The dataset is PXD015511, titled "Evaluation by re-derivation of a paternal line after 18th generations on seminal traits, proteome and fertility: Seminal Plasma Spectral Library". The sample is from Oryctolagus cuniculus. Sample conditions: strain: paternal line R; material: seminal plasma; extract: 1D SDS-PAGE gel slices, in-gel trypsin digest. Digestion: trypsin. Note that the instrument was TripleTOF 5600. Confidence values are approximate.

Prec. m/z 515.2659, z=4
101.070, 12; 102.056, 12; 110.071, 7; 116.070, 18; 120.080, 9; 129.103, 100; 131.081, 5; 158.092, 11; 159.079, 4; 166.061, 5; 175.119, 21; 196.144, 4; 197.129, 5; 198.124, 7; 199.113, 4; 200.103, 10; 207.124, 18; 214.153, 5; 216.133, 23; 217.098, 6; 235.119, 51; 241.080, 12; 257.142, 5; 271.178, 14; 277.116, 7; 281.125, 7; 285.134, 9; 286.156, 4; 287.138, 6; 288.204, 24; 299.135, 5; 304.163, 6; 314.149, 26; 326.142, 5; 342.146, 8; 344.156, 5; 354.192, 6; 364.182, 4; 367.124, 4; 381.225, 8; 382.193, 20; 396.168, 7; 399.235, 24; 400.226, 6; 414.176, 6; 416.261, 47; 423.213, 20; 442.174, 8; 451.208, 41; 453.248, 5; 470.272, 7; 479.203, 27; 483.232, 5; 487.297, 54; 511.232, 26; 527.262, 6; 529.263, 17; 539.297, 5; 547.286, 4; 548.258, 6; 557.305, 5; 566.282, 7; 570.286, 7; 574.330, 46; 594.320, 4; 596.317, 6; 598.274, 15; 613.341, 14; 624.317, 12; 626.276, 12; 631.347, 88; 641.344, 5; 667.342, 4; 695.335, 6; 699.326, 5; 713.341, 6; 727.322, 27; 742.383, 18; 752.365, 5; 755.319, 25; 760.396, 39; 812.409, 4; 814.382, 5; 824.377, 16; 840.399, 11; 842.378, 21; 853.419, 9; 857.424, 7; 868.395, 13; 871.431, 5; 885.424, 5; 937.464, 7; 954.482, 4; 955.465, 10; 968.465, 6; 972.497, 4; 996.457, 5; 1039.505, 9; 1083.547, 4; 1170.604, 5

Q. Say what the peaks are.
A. 175.12 [y1 +R]; 288.20 [y2 +L]; 416.26 [y3 +Q]; 487.30 [y4 +A]; 574.33 [y5 +S]; 631.35 [y6 +G]; 760.40 [y7 +E]; 216.13 [b2 +SK]; 400.23 [b4 +PS]; 547.29 [b5 +F]; 529.26 [b9++]; 1170.60 [b10 +L]; 548.26 [b15+++]; 158.09 [y1-NH3]; 271.18 [y2-NH3]; 399.24 [y3-NH3]; 470.27 [y4-NH3]; 557.31 [y5-NH3]; 613.34 [y6-H2O]; 742.38 [y7-H2O]; 871.43 [y8-NH3]; 198.12 [b2-H2O]; 382.19 [b7-H2O++]; 1039.51 [b9-H2O]; 344.16 [int GSAQ]; 396.17 [int HFE-H2O]; 414.18 [int HFE]; 511.23 [int PHFE]; 527.26 [int HFEL]; 624.32 [int PHFEL]; 713.34 [int PSFPHF]; 101.07 [immonium Q]; 102.06 [immonium E]; 110.07 [immonium H]; 120.08 [immonium F]

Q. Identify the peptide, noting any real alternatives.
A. SKPSFPHFELQEGSAQLR (prob. 0.95)

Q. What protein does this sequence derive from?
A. Hemoglobin subunit zeta (GLNE3, A0A1K0GY72), residues 40 to 57; number of other genes with the same peptide: 1.

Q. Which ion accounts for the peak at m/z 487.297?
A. The peak at m/z 487.297 is the ion y4, which here means the last 4 residues (AQLR), charge 1+.